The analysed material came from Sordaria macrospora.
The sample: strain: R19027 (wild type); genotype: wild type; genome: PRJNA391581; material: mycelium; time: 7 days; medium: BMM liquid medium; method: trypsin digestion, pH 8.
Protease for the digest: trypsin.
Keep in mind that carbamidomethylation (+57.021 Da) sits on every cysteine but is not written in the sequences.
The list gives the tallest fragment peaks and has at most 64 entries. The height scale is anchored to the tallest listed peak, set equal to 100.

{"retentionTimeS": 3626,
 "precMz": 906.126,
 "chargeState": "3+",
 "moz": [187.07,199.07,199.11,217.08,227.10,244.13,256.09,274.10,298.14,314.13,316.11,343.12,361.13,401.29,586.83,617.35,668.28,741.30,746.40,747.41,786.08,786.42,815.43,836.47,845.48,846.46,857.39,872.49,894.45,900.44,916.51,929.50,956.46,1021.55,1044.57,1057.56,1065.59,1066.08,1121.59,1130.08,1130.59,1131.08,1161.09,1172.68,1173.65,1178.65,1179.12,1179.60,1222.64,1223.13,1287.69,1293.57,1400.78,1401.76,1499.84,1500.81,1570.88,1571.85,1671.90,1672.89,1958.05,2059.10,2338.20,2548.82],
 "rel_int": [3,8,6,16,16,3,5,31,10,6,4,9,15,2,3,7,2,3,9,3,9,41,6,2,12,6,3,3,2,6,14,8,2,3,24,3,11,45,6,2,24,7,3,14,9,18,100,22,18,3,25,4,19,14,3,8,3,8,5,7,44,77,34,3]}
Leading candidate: SGESPEATTNATAVLDKQAVESELLR [0.98]
Elemental formula: C113H190N32O45
Intensity explained: 54%
Bonds covered: 18 of 25
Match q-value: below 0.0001
From protein: Uncharacterized protein (SMACR_06292, A0A8S8ZWH9)
Residues whose order the peaks leave open: S1-E3, T9-A11, S22-E23, L24-R26
Peak labels: 401.29: y3 | 617.35: y5 | 746.40: y6 | 845.48: y7 | 916.51: y8 | 1044.57: y9 | 1172.68: y10 | 586.83: y10++ | 1287.69: y11 | 1400.78: y12 | 1499.84: y13 | 1570.88: y14 | 1671.90: y15 | 836.47: y15++ | 1958.05: y18 | 2059.10: y19 | 1065.59: y20++ | 1130.08: y21++ | 274.10: b3 | 361.13: b4 | 1021.55: y19-NH3++ | 1121.59: y21-NH3++ | 2338.20: y22-H2O | 256.09: b3-H2O | 343.12: b4-H2O | 741.30: b8-H2O | 900.44: precursor-NH3+++ | 187.07: int(GE) | 199.07: int(ES-H2O) | 199.11: int(PE-CO) | 217.08: int(ES) | 227.10: int(PE) | 244.13: int(DK) | 298.14: int(PEA) | 314.13: int(ESP)